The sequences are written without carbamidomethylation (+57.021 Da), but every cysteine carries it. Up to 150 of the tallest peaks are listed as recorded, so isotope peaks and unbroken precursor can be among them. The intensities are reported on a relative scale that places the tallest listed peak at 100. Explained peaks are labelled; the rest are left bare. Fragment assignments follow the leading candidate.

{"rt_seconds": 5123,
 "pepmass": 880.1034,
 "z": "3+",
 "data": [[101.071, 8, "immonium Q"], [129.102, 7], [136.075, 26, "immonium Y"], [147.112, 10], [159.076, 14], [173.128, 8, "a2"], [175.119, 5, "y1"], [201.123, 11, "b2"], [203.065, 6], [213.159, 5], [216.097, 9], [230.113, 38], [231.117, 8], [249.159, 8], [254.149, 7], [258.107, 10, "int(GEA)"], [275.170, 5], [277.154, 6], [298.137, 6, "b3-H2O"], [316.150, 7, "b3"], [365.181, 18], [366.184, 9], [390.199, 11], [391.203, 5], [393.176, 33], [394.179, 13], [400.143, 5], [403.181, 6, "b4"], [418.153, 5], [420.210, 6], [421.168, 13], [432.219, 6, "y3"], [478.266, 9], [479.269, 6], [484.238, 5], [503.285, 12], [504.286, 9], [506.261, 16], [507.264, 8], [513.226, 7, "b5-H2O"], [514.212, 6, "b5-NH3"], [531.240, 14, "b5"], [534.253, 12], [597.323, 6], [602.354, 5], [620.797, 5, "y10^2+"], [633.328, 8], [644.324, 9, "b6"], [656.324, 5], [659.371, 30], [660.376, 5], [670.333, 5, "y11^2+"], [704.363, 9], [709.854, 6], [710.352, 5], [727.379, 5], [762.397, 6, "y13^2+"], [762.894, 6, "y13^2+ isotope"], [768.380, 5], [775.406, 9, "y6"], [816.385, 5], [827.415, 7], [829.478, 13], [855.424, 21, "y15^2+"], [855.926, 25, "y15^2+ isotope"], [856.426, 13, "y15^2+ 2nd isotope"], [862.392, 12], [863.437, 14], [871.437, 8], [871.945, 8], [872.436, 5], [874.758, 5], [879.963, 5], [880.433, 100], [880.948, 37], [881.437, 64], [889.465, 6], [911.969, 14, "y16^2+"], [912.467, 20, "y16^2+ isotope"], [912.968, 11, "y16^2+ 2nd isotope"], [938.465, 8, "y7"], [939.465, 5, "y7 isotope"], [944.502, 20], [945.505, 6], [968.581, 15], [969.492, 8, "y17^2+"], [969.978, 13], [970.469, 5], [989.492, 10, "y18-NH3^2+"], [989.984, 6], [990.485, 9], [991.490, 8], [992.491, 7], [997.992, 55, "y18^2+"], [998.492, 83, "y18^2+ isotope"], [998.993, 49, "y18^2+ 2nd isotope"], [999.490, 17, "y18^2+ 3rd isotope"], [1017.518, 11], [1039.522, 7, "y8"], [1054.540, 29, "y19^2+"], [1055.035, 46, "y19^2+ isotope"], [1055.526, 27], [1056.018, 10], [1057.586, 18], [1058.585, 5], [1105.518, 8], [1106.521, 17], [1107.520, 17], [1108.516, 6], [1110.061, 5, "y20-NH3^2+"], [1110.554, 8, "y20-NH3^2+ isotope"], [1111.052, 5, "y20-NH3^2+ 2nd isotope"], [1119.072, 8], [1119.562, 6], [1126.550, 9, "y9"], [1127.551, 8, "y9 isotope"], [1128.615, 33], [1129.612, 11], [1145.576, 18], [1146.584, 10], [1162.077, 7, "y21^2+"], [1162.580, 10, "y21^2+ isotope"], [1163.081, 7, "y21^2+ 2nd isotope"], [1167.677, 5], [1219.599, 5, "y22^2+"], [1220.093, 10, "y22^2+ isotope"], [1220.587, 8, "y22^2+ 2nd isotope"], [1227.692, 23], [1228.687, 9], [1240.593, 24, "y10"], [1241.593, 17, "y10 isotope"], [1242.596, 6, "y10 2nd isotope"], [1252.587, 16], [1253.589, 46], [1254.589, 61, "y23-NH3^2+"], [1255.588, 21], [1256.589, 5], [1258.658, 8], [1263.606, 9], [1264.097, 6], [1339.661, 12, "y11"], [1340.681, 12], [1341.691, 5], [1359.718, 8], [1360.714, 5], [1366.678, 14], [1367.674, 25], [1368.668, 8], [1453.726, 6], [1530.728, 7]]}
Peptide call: LSDSQLGDLGEALVNSTYSQKQER, probability 99%
Modifications: none | Formula: C110H180N32O43 | Calculated mass: 2637.2882 Da | Precursor mass error: +0.1 ppm | Explained intensity: 39% | Bonds covered: 17 of 23 | Neutral mass: 2637.288 Da
Further peaks fit a co-eluting peptide: TGAYIFDEQMVLNEK, 2+, precursor 879.42. Ions: 147.112 -> y1; 159.076 -> b2; 230.113 -> b3; 390.199 -> y3; 393.176 -> b4; 503.285 -> y4; 506.261 -> b5; 602.354 -> y5; 1105.518 -> y9; 1252.587 -> y10

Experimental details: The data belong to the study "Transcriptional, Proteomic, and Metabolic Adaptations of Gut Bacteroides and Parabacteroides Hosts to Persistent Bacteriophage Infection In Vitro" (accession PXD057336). Digestion: trypsin. Instrument used: Orbitrap Exploris 480. Fragmentation used: HCD.